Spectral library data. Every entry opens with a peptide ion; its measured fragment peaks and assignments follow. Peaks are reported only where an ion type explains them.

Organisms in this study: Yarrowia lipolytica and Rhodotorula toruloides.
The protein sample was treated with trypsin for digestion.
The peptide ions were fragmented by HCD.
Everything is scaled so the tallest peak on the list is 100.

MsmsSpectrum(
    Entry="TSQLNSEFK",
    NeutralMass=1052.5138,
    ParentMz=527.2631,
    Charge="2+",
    peaks=[(129.10,6,"y1-H2O"),(130.09,5,"y1-NH3"),(147.11,12,"y1"),(161.09,40,"a2"),(171.08,6,"b2-H2O"),(189.09,35,"b2"),(214.15,3,"int(QL-CO)"),(216.10,13,"int(SQ)"),(242.15,2,"int(QL)"),(294.18,30,"y2"),(299.13,12,"b3-H2O"),(317.15,10,"b3"),(331.12,2,"int(NSE)"),(402.24,2,"a4"),(405.21,4,"y3-H2O"),(423.22,5,"y3"),(424.22,41,"y7-H2O^2+"),(424.71,5,"y7-NH3^2+"),(430.23,6,"b4"),(433.22,15,"y7^2+"),(468.23,12,"y8-NH3^2+"),(476.74,12,"y8^2+"),(510.26,21,"y4"),(518.26,17,"precursor-H2O^2+"),(518.75,7,"precursor-NH3^2+"),(607.27,6,"y5-NH3"),(624.30,63,"y5"),(737.38,100,"y6"),(847.43,8,"y7-H2O"),(848.41,37,"y7-NH3"),(865.44,75,"y7"),(934.46,7,"y8-H2O"),(935.45,4,"y8-NH3"),(952.47,25,"y8")]
)
Posterior probability: 0.99

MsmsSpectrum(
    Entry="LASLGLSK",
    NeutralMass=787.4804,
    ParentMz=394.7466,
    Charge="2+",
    peaks=[(129.10,5,"y1-H2O"),(130.09,2,"y1-NH3"),(143.12,1,"int(LG-CO)"),(147.11,5,"y1"),(157.13,54,"a2"),(159.08,1,"int(AS)"),(171.11,2,"int(LG)"),(173.13,7,"int(SL-CO)"),(185.13,29,"b2"),(201.12,4,"int(SL)"),(216.13,5,"y2-H2O"),(234.14,26,"y2"),(240.13,1,"int(SLG-H2O)"),(254.15,4,"b3-H2O"),(258.14,14,"int(SLG)"),(272.16,4,"b3"),(293.68,2,"y6-H2O^2+"),(329.18,4,"int(ASLG)"),(347.23,5,"y3"),(371.23,4,"int(SLGL)"),(385.74,4,"precursor-H2O^2+"),(404.25,27,"y4"),(414.27,3,"a5"),(424.25,2,"b5-H2O"),(442.27,2,"b5"),(517.33,12,"y5"),(586.35,5,"y6-H2O"),(604.36,100,"y6"),(657.39,14,"y7-H2O"),(675.40,66,"y7")]
)
Posterior probability: 0.99